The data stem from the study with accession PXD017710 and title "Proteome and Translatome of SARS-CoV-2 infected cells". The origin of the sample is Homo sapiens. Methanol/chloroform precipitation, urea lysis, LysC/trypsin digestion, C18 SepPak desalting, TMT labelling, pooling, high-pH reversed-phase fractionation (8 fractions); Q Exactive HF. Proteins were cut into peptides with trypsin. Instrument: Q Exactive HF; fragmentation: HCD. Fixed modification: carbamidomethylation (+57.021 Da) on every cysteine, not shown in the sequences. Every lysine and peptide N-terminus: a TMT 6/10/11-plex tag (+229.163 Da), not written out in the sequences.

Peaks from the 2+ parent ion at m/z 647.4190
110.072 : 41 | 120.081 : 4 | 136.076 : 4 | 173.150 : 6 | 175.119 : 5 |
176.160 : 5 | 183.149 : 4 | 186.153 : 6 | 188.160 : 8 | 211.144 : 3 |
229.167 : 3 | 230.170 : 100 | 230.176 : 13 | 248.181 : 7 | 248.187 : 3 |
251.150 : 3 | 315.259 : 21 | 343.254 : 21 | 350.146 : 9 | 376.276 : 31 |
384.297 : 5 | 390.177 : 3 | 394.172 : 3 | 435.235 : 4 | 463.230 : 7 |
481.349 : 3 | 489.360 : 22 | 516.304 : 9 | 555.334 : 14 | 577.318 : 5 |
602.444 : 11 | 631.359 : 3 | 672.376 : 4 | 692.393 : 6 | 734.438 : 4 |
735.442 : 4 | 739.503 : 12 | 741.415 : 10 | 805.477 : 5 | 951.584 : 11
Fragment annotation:
376.28,y1
489.36,y2
602.44,y3
739.50,y4
951.58,y6
343.25,b1
555.33,b3
692.39,b4
805.48,b5
315.26,a1
251.15,int HL
350.15,int PDH
463.23,int PDHL
110.07,Imm-H
230.17,tag ion
Proposed peptide: LPDHLIK
Probability correct: 99%
PTMs: only the fixed ones
Error: +1.0 ppm
Explained intensity: 72%
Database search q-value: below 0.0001
Protein: Lysosomal acid lipase/cholesteryl ester hydrolase (LIPA, P38571)
Species: Homo sapiens